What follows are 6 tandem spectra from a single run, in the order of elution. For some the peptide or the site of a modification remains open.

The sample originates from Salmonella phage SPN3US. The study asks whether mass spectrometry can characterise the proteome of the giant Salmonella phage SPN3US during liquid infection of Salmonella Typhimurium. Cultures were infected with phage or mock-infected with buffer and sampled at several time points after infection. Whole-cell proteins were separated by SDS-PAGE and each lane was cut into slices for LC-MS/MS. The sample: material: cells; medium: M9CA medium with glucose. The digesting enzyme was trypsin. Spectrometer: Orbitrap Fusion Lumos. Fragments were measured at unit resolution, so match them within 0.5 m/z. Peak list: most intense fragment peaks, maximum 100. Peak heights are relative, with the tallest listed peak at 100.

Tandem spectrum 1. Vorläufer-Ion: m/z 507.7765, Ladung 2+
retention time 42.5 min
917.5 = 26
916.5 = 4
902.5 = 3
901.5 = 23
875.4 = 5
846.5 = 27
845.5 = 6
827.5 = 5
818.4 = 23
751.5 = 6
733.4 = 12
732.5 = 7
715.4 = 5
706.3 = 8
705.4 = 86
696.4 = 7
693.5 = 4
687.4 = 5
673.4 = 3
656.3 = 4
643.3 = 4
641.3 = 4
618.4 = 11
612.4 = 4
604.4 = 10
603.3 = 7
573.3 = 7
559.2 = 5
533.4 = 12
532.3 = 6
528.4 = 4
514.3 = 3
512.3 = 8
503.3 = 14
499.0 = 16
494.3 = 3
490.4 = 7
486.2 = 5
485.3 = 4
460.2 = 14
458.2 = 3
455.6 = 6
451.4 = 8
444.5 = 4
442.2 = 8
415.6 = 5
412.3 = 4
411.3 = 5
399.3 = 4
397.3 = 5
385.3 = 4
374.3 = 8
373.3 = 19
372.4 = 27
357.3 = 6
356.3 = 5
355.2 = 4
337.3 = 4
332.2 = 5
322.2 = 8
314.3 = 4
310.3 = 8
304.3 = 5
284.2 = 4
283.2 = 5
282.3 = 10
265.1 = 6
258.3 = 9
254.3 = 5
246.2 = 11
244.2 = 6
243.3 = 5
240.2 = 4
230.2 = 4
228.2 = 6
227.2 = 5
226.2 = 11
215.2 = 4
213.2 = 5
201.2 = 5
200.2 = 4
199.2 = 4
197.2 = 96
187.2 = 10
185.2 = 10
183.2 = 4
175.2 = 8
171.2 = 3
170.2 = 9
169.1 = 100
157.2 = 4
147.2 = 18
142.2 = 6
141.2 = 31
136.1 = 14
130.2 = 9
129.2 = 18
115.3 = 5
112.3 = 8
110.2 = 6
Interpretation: [+26.0157]-LGISDEQVK (prob. 85%)
Share of listed intensity explained: 47% | Order not fixed by the main ion series: none
Peak identities: 169.1 -> a2 | 197.2 -> b2 | 705.4 -> y6 | 818.4 -> y7 | 129.2 -> y1-H2O | 147.2 -> y1 | 499.0 -> p-H2O++ | 503.3 -> y4 | 618.4 -> y5 | 246.2 -> y2 | 282.3 -> a3 | 112.3 -> a1 | 706.3 -> y6 M+1 | 512.3 -> b5 | 374.3 -> y3 | 310.3 -> b3 | 357.3 -> y3-NH3 | 228.2 -> y2-H2O | 751.5 -> b7-H2O | 356.3 -> y3-H2O | 875.4 -> y8 | 687.4 -> y6-H2O | 397.3 -> b4 | 641.3 -> b6 | 485.3 -> y4-H2O | 494.3 -> b5-H2O

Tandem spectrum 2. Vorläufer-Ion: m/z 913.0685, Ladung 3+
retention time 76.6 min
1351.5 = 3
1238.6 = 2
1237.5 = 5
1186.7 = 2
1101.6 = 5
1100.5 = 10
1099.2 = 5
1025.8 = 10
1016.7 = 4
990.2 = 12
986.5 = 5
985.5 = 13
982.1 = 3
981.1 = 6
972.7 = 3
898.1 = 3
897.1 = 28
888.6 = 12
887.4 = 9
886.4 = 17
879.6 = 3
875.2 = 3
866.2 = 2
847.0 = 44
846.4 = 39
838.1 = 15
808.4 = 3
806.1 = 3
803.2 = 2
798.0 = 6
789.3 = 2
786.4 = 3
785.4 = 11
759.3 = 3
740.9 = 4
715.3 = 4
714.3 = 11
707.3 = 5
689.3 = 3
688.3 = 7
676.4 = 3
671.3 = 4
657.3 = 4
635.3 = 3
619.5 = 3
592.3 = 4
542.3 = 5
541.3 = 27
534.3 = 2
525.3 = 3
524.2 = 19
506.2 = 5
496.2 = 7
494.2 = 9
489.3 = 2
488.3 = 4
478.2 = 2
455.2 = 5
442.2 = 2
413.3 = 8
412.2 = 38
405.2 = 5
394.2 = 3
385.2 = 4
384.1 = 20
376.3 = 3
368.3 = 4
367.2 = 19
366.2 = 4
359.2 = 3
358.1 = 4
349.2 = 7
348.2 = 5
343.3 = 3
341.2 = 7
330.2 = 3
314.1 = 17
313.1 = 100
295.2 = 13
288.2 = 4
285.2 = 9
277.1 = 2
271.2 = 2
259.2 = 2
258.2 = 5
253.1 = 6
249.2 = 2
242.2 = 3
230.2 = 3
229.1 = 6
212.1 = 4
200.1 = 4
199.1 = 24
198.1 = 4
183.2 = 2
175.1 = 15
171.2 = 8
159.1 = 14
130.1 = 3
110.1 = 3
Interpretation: [+26.0157]-DGNVEFAWTPNENHDVTAGYGFDR (prob. 90%)
Share of listed intensity explained: 64% | Order not fixed by the main ion series: D1-G2, G21-D23
Peak identities: 313.1 -> b3 | 846.4 -> y15++ | 412.2 -> b4 | 897.1 -> y16++ | 541.3 -> b5 | 199.1 -> b2 | 384.1 -> a4 | 524.2 -> b5-NH3 | 886.4 -> y8 | 175.1 -> y1 | 159.1 -> W immonium | 295.2 -> b3-H2O | 985.5 -> y9 | 990.2 -> y17++ | 714.3 -> y6 | 785.4 -> y7 | 1025.8 -> y18++ | 1100.5 -> y10 | 494.2 -> y4 | 285.2 -> a3 | 887.4 -> y8 M+1 | 171.2 -> a2 | 413.3 -> b4 M+1 | 688.3 -> b6 | 798.0 -> y14++ | 1237.5 -> y11 | 542.3 -> b5 M+1 | 1101.6 -> y10 M+1 | 986.5 -> y9 M+1 | 715.3 -> y6 M+1 | 671.3 -> b6-NH3 | 740.9 -> y13++ | 657.3 -> y5 | 689.3 -> b6 M+1 | 394.2 -> b4-H2O | 759.3 -> b7 | 1351.5 -> y12 | 676.4 -> y12++ | 786.4 -> y7 M+1 | 110.1 -> H immonium | 525.3 -> b5-NH3 M+1 | 1238.6 -> y11 M+1

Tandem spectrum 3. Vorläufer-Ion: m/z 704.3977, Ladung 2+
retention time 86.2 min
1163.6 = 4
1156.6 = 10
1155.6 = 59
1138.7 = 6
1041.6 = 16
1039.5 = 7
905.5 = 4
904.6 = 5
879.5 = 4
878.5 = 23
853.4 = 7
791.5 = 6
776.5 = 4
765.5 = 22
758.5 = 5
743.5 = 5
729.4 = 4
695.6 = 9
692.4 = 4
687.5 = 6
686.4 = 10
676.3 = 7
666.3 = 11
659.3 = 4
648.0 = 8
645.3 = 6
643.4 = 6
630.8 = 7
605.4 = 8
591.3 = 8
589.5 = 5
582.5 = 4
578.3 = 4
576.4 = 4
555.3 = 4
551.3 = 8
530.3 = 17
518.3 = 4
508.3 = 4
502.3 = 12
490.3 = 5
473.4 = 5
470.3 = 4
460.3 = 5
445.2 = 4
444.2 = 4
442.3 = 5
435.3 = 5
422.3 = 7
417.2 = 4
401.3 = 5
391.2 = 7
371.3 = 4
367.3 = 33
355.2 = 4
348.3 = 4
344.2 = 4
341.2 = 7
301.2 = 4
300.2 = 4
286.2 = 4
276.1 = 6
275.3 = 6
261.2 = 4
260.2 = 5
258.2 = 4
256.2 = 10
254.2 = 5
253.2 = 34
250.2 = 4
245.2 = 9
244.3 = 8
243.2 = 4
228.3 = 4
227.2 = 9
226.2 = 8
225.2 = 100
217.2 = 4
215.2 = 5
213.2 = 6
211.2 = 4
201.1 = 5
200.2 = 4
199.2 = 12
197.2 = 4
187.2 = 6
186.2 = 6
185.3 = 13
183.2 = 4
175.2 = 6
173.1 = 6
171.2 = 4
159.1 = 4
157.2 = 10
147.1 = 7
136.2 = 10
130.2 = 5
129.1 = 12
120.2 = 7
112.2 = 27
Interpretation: [+26.0157]-LINYLVDEFKK (prob. 80%)
Peak identities: 225.2 -> a2 | 1155.6 -> y9 | 253.2 -> b2 | 367.3 -> b3 | 112.2 -> a1 | 878.5 -> y7 | 765.5 -> y6 | 530.3 -> b4 | 1041.6 -> y8 | 129.1 -> y1-H2O | 502.3 -> a4 | 666.3 -> y5 | 1156.6 -> y9 M+1 | 136.2 -> Y immonium | 695.6 -> p-H2O++ | 551.3 -> y4 | 147.1 -> y1 | 120.2 -> F immonium | 422.3 -> y3 | 275.3 -> y2 | 643.4 -> b5 | 258.2 -> y2-NH3 | 879.5 -> y7 M+1

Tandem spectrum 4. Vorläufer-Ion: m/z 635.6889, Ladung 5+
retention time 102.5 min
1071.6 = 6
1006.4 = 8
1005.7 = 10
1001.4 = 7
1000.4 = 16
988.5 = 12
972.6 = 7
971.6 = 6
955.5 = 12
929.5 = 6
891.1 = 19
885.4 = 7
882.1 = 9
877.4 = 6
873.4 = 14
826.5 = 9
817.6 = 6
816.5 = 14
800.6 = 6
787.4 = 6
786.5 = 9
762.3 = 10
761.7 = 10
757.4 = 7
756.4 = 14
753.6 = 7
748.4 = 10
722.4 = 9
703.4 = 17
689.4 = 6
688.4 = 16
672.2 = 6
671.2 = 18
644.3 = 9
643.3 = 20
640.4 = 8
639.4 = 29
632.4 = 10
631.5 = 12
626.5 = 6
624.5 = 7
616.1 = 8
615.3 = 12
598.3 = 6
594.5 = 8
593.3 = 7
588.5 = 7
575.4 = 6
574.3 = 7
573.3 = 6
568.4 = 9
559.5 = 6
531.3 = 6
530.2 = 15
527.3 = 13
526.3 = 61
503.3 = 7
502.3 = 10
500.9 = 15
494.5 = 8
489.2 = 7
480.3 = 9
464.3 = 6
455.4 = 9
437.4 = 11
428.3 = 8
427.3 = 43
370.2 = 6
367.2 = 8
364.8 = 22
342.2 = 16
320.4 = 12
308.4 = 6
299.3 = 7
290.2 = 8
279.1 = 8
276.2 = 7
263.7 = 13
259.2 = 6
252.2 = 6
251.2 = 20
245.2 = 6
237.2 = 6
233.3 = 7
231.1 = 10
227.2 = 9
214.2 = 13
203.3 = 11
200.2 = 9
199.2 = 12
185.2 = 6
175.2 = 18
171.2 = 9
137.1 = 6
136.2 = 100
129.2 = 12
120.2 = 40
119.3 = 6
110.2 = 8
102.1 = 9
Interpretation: YDNHLLEDYTEEEFKQMDSFIVHDR as its M+1 isotope (prob. 99%)
Share of listed intensity explained: 53% | Order not fixed by the main ion series: Y1-D2, N3-H4, Y9-M17
Peak identities: 136.2 -> Y immonium | 526.3 -> y4 | 427.3 -> y3 | 120.2 -> F immonium | 639.4 -> y5 | 643.3 -> b5 | 251.2 -> a2 | 891.1 -> y14++ or b14-H2O++ | 175.2 -> y1 | 688.4 -> y11++ or b11-H2O++ | 1000.4 -> b8 | 530.2 -> b4 | 500.9 -> b8++ | 873.4 -> y7 | 756.4 -> b6 | 263.7 -> y4++ | 527.3 -> y4 M+1 | 214.2 -> y3++ | 988.5 -> y8 | 320.4 -> y5++ | 437.4 -> y7++ | 786.5 -> y6 | 826.5 -> b13++ or y13++ | 644.3 -> b5 M+1 | 882.1 -> y14-H2O++ or y21+++ | 428.3 -> y3 M+1 | 290.2 -> y2 | 640.4 -> y5 M+1 | 279.1 -> b2 | 110.2 -> H immonium | 757.4 -> b6 M+1 | 885.4 -> b7 | 1001.4 -> b8 M+1 | 531.3 -> b4 M+1

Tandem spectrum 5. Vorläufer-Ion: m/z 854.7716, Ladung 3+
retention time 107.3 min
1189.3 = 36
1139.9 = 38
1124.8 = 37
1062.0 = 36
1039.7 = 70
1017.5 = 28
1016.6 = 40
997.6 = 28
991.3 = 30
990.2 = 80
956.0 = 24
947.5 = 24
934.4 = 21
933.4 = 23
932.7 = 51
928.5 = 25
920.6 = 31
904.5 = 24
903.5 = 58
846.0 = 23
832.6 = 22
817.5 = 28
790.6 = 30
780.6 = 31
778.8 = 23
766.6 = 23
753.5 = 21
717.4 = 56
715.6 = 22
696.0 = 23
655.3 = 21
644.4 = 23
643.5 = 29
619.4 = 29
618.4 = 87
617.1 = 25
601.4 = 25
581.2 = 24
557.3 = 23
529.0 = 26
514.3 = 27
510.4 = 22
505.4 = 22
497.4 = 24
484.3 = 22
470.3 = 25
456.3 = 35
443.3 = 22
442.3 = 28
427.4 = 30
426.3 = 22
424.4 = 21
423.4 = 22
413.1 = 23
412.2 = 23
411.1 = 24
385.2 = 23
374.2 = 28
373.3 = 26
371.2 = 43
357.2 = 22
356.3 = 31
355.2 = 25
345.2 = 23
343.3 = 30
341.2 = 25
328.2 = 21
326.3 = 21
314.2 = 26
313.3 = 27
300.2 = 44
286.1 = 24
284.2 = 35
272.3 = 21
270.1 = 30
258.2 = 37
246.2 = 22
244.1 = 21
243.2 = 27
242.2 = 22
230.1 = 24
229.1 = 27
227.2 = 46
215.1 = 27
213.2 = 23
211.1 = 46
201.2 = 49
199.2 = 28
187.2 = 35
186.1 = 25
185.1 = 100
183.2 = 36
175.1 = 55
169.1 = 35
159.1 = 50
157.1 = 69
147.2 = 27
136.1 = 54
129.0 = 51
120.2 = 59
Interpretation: IAEGLVDAC[+57.0215]RDPFTLWVLC[+57.0215]GLR as its M+1 isotope (prob. 99%)
Share of listed intensity explained: 34% | Order not fixed by the main ion series: I1-A2, A8-T14, G20-L21
Peak identities: 185.1 -> b2 | 618.4 -> y5 | 990.2 -> y16++ | 1039.7 -> y17++ | 157.1 -> y1-H2O or a2 | 120.2 -> F immonium | 903.5 -> y7 | 717.4 -> y6 | 175.1 -> y1 | 932.7 -> y15++ | 159.1 -> W immonium | 371.2 -> b4 | 1016.6 -> y8 | 1124.8 -> y19++ | 1189.3 -> y20++ | 619.4 -> y5 M+1 | 1017.5 -> y8 M+1 | 904.5 -> y7 M+1 | 286.1 -> a3 | 345.2 -> y3 | 505.4 -> y4 | 484.3 -> b5 | 328.2 -> y3-NH3

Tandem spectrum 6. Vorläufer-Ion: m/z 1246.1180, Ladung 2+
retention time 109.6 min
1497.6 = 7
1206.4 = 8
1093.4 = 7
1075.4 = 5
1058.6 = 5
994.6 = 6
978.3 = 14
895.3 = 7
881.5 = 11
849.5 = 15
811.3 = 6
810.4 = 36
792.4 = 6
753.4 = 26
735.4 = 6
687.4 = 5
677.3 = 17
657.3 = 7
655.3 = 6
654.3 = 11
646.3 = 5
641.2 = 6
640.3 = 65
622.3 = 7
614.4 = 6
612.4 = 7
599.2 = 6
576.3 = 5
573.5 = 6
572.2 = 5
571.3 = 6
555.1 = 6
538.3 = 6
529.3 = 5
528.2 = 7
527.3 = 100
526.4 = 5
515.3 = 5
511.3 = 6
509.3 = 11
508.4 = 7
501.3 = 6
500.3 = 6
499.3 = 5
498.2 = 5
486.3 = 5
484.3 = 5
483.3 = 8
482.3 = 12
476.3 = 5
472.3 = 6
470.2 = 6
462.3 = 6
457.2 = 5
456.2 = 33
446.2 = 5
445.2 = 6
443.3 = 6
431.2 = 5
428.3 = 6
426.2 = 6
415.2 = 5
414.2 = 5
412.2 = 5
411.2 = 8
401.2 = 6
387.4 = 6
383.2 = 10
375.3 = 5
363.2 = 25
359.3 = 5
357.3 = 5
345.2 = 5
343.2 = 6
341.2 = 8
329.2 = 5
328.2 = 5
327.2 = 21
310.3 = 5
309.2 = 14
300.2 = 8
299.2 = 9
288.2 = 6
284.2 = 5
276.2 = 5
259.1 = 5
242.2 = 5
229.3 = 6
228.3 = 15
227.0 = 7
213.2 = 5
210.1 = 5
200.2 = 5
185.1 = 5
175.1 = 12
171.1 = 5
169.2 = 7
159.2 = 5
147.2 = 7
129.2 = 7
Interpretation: [+26.0157]-GGSVEALLGAIYQLDEGDTNVSTR (prob. 90%)
Share of listed intensity explained: 57% | Order not fixed by the main ion series: G1-S3, Y12-L14, G17-D18
Peak identities: 527.3 -> b6 | 640.3 -> b7 | 810.4 -> b9 | 456.2 -> b5 | 753.4 -> b8 | 363.2 -> y3 | 327.2 -> b4 | 677.3 -> y6 | 849.5 -> y8 | 228.3 -> b3 | 309.2 -> b4-H2O | 978.3 -> y9 | 175.1 -> y1 | 509.3 -> b6-H2O | 881.5 -> b10 | 299.2 -> a4 | 528.2 -> b6 M+1 | 1093.4 -> y10 | 612.4 -> a7 | 1497.6 -> y13 | 622.3 -> b7-H2O | 462.3 -> y4 | 811.3 -> b9 M+1 | 735.4 -> b8-H2O | 994.6 -> b11 | 428.3 -> a5 | 641.2 -> b7 M+1 | 576.3 -> y5 | 210.1 -> b3-H2O | 457.2 -> b5 M+1 | 345.2 -> y3-H2O | 499.3 -> a6 | 259.1 -> y2-NH3 | 276.2 -> y2